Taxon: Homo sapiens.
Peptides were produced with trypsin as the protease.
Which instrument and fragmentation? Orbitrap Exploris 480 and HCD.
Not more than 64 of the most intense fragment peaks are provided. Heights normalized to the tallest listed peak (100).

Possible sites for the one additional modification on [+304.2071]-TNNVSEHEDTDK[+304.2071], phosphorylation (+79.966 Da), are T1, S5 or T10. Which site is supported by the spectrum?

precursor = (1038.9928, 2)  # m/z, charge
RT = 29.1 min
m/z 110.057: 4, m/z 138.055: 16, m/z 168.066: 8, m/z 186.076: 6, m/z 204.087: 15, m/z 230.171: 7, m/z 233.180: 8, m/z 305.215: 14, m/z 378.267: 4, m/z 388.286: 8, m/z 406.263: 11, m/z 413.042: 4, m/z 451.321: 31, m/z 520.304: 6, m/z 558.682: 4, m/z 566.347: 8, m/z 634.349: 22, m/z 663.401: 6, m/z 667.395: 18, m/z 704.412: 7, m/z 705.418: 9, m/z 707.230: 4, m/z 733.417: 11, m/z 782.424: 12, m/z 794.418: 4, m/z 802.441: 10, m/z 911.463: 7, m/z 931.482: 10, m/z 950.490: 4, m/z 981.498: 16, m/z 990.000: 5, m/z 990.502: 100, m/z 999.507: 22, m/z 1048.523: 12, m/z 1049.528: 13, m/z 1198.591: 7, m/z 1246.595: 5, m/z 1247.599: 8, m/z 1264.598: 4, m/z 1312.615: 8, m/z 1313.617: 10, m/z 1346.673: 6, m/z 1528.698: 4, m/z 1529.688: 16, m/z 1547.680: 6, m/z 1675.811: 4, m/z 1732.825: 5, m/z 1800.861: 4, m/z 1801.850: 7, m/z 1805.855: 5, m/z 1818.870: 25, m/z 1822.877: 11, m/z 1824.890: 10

For b1 at 406.263, b3 at 634.349 and b4 at 733.417, S5 gives a match and placement on T1 gives none. The site that agrees with y3 at 667.395, y4 at 782.424 and y6 at 1048.523 is S5 and not T10. The site is S5: [+304.2071]-TNNVS[+79.9663]EHEDTDK[+304.2071].

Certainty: 99%
Annotated peaks: y1 451.321, y2 566.347, y3 667.395, y4 782.424, y5 911.463, y6 1048.523, b1 406.263, b2 520.304, b3 634.349, b4 733.417, y8-H3PO4 1246.595, b5-H3PO4 802.441, b6-H3PO4 931.482, b9-H3PO4 1312.615, b11-H3PO4 1528.698, a1 378.267, a4 705.418, parent-H3PO4 2+ 990.000, tag ion 305.215, y6 isotope 1049.528, b9-H3PO4 isotope 1313.617